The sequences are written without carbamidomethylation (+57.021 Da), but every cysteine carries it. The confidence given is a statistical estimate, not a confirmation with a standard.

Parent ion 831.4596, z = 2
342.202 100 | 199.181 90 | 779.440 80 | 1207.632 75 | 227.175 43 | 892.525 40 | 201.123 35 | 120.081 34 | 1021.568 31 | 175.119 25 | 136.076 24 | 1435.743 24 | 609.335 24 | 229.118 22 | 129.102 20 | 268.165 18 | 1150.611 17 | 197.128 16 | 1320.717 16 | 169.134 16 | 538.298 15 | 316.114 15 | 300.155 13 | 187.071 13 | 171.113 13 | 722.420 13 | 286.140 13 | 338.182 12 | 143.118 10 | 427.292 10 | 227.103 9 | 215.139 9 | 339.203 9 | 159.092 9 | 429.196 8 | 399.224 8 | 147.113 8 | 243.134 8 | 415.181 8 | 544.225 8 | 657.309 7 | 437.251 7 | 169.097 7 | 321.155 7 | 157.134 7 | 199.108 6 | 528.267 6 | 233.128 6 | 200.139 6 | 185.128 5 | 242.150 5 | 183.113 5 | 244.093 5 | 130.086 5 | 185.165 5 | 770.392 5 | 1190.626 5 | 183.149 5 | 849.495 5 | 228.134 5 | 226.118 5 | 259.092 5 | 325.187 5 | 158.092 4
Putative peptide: LIDIGEEIGLATVYR, secure, 99%
PTMs: none; Elemental formula: C75H124N18O24; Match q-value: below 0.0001; Measured neutral mass: 1660.905 Da
Peak assignments:
mz,ion
342.202,b3
199.181,a2
779.440,y7
1207.632,y11
227.175,b2
892.525,y8
201.123,TV internal
1021.568,y9
175.119,y1
136.076,immonium Y
1435.743,y13
609.335,y5
229.118,ID internal
1150.611,y10
1320.717,y12
538.298,y4
316.114,GEE internal
300.155,IGE internal
187.071,GE internal
171.113,IG internal
722.420,y6
286.140,DIG internal
338.182,y2
143.118,IG-CO internal
215.139,EI-CO internal
429.196,IGEE internal
399.224,IDIG internal
243.134,EI internal
415.181,DIGE internal
437.251,y3
321.155,y2-NH3
157.134,LA-CO internal
185.128,LA internal
242.150,GLA internal
183.113,TV-H2O internal
770.392,b7
259.092,EE internal
158.092,y1-NH3

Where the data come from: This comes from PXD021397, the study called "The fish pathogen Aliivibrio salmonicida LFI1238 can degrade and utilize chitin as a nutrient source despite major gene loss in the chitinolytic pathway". Sample source (organism): Aliivibrio salmonicida LFI1238. Recorded for this sample: strain: LFI1238; medium: minimal medium with 1% beta-chitin as sole carbon source; time: mid-exponential phase. Enzymatic digestion was performed using trypsin. These are HCD spectra acquired on Q Exactive.